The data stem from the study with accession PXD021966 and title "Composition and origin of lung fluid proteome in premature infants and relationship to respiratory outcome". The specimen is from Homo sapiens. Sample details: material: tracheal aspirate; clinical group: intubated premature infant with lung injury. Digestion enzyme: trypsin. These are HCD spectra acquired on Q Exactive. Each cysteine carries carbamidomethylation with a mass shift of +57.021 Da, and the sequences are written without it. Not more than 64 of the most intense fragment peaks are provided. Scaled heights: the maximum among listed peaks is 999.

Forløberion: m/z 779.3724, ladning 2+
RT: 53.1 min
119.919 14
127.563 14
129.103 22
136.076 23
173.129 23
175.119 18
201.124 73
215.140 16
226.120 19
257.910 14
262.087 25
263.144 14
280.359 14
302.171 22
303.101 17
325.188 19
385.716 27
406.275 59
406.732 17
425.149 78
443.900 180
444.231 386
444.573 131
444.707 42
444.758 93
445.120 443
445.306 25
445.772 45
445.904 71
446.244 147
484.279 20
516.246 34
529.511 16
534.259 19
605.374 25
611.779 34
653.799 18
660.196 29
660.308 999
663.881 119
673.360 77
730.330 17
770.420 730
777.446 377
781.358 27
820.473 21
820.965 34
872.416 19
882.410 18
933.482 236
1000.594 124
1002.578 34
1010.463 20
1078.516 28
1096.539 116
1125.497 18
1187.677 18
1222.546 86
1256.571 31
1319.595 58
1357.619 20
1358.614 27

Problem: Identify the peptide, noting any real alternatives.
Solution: SITCYYPPTSVNR, very high

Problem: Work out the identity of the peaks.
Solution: 770.420 y(7); 933.482 y(8); 1096.539 y(9); 425.149 int TCY; 673.360 y(6); 201.124 b(2); 1256.571 y(10); 1078.516 y(9)-H2O; 385.716 y(7)^2; 1358.614 y(11) isotope; 173.129 a(2); 136.076 imm. Y; 302.171 b(3); 1357.619 y(11); 175.119 y(1)

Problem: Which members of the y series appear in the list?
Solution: y1, y6, y7, y8, y9, y10 and y11.

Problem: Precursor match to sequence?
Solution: A theoretical m/z of 779.3719 puts the error at +0.6 ppm.